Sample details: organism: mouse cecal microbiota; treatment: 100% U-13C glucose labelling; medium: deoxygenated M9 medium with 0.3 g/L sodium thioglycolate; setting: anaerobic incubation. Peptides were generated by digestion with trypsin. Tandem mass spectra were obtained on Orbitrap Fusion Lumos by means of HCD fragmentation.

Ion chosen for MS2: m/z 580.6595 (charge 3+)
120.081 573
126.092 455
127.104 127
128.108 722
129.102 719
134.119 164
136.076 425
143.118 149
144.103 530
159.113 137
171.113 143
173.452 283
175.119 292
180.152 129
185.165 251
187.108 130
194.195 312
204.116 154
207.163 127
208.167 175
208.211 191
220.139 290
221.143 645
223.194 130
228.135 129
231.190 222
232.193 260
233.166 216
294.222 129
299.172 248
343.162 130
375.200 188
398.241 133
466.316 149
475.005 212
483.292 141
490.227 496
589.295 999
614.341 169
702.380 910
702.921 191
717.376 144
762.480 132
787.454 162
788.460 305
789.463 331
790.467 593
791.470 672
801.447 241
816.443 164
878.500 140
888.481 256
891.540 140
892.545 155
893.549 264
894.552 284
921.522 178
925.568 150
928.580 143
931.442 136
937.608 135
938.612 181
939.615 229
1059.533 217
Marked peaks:
y1 +R	175.12
y3 +EA	375.20
y4 +D	490.23
y5 +V	589.30
y6 +I	702.38
y7 +V	801.45
y8 +S	888.48
b2 +VA	171.11
b3 +Q	299.17
b4 +V	398.24
b10-H2O	921.52
a2	143.12
int. GGL	228.14
Top candidate: VAQVLNGGLSVIVDEAR (prob. 99%)
Modified residues: none
Chemical formula: C75H130N22O25
Mass error: -0.6 ppm
Cleavages seen: 10 of 16
Precursor neutral mass: 1738.957 Da